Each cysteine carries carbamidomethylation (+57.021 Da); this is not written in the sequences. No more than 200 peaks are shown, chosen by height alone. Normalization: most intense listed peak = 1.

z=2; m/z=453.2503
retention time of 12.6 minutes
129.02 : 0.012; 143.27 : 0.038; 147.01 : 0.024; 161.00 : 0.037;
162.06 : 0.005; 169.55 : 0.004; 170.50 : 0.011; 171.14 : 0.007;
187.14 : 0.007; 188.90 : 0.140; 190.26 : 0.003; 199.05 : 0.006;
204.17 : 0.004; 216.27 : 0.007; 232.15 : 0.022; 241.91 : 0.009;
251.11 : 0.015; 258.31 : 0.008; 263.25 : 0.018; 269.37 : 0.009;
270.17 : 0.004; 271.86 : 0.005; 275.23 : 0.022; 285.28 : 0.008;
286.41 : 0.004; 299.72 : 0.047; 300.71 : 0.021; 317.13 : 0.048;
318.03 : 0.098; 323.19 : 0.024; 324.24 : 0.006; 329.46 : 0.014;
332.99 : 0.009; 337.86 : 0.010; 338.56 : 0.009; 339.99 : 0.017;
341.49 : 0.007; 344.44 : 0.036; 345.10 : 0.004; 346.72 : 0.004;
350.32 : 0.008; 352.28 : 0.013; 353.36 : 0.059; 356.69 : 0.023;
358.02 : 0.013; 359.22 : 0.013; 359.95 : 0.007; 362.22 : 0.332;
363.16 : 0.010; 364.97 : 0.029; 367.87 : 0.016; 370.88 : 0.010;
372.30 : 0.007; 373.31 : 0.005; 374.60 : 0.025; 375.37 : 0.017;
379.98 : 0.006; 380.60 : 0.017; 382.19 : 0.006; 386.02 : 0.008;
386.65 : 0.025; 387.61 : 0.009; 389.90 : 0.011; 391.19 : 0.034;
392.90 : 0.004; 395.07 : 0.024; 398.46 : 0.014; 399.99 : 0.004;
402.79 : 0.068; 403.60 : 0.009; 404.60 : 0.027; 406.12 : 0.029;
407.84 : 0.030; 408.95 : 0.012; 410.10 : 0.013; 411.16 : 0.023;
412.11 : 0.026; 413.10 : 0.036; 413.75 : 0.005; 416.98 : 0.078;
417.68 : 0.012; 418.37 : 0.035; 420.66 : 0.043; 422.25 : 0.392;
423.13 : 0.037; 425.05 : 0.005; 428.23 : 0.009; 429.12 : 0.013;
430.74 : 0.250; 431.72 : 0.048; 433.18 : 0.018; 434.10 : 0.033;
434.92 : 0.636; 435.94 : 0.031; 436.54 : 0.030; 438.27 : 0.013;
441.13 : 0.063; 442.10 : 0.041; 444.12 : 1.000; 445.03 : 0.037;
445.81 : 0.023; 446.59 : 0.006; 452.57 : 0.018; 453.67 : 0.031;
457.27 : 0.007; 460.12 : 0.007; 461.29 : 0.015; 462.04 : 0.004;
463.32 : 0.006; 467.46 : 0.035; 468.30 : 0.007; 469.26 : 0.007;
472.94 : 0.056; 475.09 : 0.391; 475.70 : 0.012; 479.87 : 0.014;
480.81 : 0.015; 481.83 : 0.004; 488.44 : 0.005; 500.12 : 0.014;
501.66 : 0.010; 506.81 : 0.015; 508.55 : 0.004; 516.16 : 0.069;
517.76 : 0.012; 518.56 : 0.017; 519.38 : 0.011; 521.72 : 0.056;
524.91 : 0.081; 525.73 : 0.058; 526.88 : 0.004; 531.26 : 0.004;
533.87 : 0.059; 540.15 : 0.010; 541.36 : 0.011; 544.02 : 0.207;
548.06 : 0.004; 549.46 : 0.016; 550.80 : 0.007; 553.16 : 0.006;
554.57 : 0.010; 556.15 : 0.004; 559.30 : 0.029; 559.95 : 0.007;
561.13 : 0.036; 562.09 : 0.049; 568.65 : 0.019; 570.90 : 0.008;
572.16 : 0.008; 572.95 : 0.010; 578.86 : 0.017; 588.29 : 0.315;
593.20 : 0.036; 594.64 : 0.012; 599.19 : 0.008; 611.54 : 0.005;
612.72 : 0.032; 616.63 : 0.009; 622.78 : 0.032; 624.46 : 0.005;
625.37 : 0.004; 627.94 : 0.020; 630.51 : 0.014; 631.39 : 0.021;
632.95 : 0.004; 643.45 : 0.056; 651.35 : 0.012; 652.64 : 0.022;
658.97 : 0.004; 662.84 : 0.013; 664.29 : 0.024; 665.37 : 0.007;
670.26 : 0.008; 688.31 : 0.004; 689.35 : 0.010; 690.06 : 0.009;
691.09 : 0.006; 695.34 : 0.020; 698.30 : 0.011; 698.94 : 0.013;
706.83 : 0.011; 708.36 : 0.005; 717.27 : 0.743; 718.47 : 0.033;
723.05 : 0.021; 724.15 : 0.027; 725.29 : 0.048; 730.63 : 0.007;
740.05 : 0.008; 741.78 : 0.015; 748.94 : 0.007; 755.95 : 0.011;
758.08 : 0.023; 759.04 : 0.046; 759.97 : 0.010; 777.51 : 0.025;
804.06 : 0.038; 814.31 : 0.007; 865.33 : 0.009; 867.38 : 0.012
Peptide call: TSEIISQK
Certainty: 0.99
Also possible: none found
Modified residues: none
Theoretical neutral mass: 904.4866 Da
Share of listed intensity explained: 46%
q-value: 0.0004
Taxon: Trichococcus patagoniensis
Order not fixed by the main ion series: T1-S2, S6-Q7
Peaks accounted for:
m/z 444.12: precursor-H2O++
m/z 717.27: y6+
m/z 475.09: y4+
m/z 362.22: y3+
m/z 588.29: y5+
m/z 430.74: b4+
m/z 544.02: b5+
m/z 188.90: b2+
m/z 318.03: b3+
m/z 431.72: b4+ isotope
m/z 161.00: a2+
m/z 413.10: b4-H2O+
m/z 718.47: y6+ isotope
m/z 147.01: y1+
m/z 363.16: y3+ isotope

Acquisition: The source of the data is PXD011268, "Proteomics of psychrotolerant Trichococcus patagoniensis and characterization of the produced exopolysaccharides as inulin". Sample: Trichococcus patagoniensis. Sample conditions: strain: DSM 18806T; material: cells; treatment: growth at 30 °C; extract: French press lysate, in-gel tryptic digest; fraction: gel slice c. Proteins were proteolysed with trypsin. Which instrument and fragmentation? LTQ Orbitrap and CID. MS2 resolution: low (0.5 m/z tolerance).